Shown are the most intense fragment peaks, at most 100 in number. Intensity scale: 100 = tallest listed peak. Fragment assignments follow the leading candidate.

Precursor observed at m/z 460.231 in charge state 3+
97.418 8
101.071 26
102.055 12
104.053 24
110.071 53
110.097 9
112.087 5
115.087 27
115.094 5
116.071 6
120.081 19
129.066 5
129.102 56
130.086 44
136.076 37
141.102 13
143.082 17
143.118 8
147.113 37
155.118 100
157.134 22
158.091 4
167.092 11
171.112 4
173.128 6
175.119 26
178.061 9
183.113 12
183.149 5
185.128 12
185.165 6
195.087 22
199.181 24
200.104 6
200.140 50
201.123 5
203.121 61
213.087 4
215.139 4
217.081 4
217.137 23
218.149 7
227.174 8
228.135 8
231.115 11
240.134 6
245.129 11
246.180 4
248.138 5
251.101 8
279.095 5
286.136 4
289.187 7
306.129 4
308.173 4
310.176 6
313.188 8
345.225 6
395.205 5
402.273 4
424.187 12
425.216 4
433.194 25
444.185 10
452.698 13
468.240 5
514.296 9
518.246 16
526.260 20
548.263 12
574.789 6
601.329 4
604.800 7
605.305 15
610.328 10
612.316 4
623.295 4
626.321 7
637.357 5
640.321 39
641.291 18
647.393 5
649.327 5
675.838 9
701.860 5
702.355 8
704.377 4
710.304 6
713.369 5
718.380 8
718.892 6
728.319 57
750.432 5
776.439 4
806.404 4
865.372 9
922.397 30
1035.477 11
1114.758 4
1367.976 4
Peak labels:
| m/z | ion |
|---|---|
| 104.053 | imm M |
| 110.071 | imm H |
| 112.087 | imm R-NH3 |
| 136.076 | imm Y |
| 158.091 | y1-NH3 |
| 175.119 | y1 |
| 203.121 | a2 |
| 231.115 | b2 |
| 245.129 | y2-NH3 |
| 308.173 | int LGH |
| 395.205 | int LGHS |
| 424.187 | y7-H2O^2+ |
| 425.216 | y3 |
| 433.194 | y7^2+ |
| 452.698 | y8-H2O^2+ |
| 514.296 | b5 |
| 518.246 | y9^2+ |
| 526.260 | y4 |
| 574.789 | y10^2+ |
| 640.321 | y11^2+ |
| 641.291 | y5 |
| 710.304 | y6-H2O |
| 728.319 | y6 |
| 865.372 | y7 |
| 922.397 | y8 |
| 1035.477 | y9 |
Putative peptide: VMLLGHSDTYSR - 0.98
Modifications: none
Calculated monoisotopic mass: 1377.6711 Da
Observed mass: 1377.671 Da
Order taken from the database: Y10-S11

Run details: The digestion used trypsin. Tandem mass spectra were obtained on Q Exactive by means of HCD fragmentation.